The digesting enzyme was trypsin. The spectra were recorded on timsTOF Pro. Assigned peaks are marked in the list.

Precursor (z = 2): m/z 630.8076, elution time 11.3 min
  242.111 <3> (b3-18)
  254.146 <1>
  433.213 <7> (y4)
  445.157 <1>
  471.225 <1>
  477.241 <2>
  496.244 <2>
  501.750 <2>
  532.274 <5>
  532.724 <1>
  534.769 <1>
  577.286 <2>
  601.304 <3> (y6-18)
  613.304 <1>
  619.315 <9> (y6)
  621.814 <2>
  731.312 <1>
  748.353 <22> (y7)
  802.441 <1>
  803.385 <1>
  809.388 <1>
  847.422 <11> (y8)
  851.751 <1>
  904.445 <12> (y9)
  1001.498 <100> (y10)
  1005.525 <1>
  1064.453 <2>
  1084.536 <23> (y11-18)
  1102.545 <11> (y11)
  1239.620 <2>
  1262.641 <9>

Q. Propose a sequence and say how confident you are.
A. ASTPGVESVGSNR
Confidence: 99%
Alternative assignments: none close

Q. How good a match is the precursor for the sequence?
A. The m/z should be 630.8126 in theory, so the error is -7.9 ppm.

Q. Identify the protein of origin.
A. C2H2-type domain-containing protein (PDIGIT_LOCUS11335, A0A9W4XNN9), residues 425 to 437.

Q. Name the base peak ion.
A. Peak m/z 1001.498 -> y10: the last 10 residues (PGVESVGSNR), charge 1+.

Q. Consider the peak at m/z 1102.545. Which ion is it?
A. At m/z 1102.545: y11, corresponding to the last 11 residues (TPGVESVGSNR), charge 1+.